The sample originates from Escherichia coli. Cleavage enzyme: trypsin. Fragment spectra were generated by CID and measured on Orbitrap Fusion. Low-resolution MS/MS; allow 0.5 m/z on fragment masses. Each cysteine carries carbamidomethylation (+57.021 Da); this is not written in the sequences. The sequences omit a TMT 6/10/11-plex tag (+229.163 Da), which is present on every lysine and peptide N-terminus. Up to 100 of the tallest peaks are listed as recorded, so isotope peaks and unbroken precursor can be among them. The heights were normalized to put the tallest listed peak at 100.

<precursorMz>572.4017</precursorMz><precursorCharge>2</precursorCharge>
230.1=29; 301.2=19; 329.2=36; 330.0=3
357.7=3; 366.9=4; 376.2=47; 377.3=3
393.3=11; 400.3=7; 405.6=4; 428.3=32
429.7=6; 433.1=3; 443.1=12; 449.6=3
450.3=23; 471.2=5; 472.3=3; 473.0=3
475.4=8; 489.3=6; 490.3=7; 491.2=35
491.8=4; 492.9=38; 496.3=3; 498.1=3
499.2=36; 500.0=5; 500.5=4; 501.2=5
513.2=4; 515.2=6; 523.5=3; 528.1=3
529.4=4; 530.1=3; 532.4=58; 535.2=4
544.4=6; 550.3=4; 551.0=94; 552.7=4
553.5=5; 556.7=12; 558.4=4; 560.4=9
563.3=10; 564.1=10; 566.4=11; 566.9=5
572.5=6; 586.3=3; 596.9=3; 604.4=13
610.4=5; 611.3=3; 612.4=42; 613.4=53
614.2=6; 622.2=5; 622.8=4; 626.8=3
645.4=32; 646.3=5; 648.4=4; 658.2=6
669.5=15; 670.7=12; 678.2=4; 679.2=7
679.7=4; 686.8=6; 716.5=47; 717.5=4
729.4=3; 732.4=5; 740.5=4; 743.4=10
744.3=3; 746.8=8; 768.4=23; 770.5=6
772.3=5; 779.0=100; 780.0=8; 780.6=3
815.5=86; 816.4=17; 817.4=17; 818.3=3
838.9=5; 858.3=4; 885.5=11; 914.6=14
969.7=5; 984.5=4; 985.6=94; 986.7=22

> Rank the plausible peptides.
VVALGVK (very strong, 98%)

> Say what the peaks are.
376.2  y1 +K
475.4  y2 +V
532.4  y3 +G
645.4  y4 +L
716.5  y5 +A
815.5  y6 +V
329.2  b1 +V
428.3  b2 +V
499.2  b3 +A
612.4  b4 +L
669.5  b5 +G
768.4  b6 +V
301.2  a1
400.3  a2
471.2  a3
563.3  p-18^2
377.3  y1 M+1
646.3  y4 M+1
717.5  y5 M+1
816.4  y6 M+1

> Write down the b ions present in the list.
b1, b2, b3, b4, b5 and b6.

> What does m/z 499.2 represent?
The peak at m/z 499.2 is b3: the first 3 residues (VVA), charge 1+.